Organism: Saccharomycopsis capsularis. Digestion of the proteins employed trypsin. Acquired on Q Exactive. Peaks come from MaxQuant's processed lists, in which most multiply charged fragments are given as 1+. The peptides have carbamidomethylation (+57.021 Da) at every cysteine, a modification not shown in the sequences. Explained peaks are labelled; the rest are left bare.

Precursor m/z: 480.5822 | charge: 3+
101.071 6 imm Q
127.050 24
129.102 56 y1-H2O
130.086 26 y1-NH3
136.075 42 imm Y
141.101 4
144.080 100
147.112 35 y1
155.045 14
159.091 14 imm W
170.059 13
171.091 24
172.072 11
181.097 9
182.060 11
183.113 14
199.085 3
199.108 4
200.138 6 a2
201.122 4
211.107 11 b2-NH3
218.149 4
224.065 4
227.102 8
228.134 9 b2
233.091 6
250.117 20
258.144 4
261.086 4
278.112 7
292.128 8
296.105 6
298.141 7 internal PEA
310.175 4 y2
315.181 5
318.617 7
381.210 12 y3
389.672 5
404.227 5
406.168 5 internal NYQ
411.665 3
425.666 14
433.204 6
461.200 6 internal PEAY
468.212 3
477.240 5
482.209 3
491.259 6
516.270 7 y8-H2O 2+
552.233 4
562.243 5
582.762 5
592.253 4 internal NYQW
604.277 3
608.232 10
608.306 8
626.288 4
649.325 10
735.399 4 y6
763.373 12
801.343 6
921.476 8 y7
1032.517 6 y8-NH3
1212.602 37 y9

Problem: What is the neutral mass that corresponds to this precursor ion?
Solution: It is 1438.725 Da, since (m/z − 1.00728) × 3 gives that value.

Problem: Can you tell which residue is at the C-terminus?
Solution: It is lysine (K).

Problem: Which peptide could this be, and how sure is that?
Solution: LNYQWKPEAYK
ID confidence: 99%

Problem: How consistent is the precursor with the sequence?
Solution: The calculated value is m/z 480.5821, and the resulting error is +0.2 ppm.

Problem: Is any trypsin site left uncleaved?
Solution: None present.

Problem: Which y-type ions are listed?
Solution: y1, y2, y3, y6, y7 and y9.

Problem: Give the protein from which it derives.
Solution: GTPase-activating protein (DASC09_046620, A0AAV5QRY0, Saccharomycopsis crataegensis), residues 318 to 328.